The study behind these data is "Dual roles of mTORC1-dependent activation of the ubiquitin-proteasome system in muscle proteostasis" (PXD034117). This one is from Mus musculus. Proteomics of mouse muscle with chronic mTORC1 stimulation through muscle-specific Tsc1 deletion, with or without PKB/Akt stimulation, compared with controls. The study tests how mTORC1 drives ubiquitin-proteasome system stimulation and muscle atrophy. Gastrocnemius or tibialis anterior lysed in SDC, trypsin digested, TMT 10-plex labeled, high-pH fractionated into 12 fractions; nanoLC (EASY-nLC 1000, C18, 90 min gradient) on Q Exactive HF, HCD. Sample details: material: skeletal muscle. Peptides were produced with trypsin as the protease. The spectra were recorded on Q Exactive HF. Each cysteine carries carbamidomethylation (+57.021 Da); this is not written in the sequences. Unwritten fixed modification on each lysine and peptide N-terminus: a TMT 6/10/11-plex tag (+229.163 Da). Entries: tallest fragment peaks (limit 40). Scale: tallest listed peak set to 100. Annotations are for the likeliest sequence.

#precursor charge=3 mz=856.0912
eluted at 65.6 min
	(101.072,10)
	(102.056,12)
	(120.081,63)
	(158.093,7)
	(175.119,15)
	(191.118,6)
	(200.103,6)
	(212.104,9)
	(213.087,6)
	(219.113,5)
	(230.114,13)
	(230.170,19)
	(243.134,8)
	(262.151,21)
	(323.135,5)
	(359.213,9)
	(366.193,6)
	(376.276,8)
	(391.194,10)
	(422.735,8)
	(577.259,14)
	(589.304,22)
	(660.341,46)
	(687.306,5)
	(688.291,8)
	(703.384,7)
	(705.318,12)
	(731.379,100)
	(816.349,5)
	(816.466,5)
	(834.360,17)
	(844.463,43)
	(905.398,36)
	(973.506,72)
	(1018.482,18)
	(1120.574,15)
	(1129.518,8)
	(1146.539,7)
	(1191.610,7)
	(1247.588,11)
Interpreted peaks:
175.119 → y1 +R
262.151 → y2 +S
391.194 → y3 +E
577.259 → y5 +GE
705.318 → y6 +Q
834.360 → y7 +E
905.398 → y8 +A
1018.482 → y9 +L
1146.539 → y10 +Q
1247.588 → y11 +T
359.213 → b1 +E
589.304 → b3 +TE
660.341 → b4 +A
731.379 → b5 +A
844.463 → b6 +L
973.506 → b7 +E
1120.574 → b8 +F
1191.610 → b9 +A
158.093 → y1-NH3
687.306 → y6-H2O
688.291 → y6-NH3
816.349 → y7-H2O
1129.518 → y10-NH3
703.384 → a5
816.466 → a6
191.118 → int FA-CO
200.103 → int AQ
212.104 → int QT-H2O
219.113 → int FA
230.114 → int QT
243.134 → int LE
101.072 → immonium Q
102.056 → immonium E
120.081 → immonium F
230.170 → intact tag
Possible sequences:
1) ETEAALEFAQTQLAEQGEESR - firm, 99%
Elemental formula: C105[13C]4H173N28[15N]O42
Monoisotopic mass: 2565.2397 Da
Bond coverage: 18 of 20
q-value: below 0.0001
Source protein: Glucose-induced degradation protein 8 homolog (Gid8, Q9D7M1)
Taxon: Mus musculus